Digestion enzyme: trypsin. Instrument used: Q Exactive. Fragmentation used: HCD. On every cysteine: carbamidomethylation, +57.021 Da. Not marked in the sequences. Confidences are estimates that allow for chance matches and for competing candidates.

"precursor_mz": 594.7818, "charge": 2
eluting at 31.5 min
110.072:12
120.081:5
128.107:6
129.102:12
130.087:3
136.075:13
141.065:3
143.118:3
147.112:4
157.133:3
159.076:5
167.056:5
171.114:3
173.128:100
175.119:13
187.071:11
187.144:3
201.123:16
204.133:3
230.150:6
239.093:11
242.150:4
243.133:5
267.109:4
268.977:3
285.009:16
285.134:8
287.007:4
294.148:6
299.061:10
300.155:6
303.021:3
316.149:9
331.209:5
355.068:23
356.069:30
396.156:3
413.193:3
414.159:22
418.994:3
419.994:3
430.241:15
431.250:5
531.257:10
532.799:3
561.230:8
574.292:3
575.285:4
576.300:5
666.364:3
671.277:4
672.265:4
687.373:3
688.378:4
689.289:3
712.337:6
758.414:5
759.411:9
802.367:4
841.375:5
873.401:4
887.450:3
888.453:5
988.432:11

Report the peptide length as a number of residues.
10 residues in total.

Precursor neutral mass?
1187.549 Da, from (m/z − 1.00728) × 2.

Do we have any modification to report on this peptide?
No, none.

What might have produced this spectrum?
TVDALQFHEE
Estimated confidence: 99%

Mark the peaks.
- 414.16: y3 +HEE
- 561.23: y4 +F
- 689.29: y5 +Q
- 802.37: y6 +L
- 873.40: y7 +A
- 988.43: y8 +D
- 201.12: b2 +TV
- 316.15: b3 +D
- 396.16: y3-H2O
- 671.28: y5-H2O
- 672.27: y5-NH3
- 173.13: a2
- 300.16: internal DAL
- 413.19: internal QFH
- 110.07: imm. H
- 120.08: imm. F

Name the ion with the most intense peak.
Identity of m/z 173.128: a2 - the first 2 residues (TV), charge 1+, minus CO.

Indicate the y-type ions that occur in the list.
y3, y4, y5, y6, y7 and y8.

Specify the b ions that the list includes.
b2 and b3.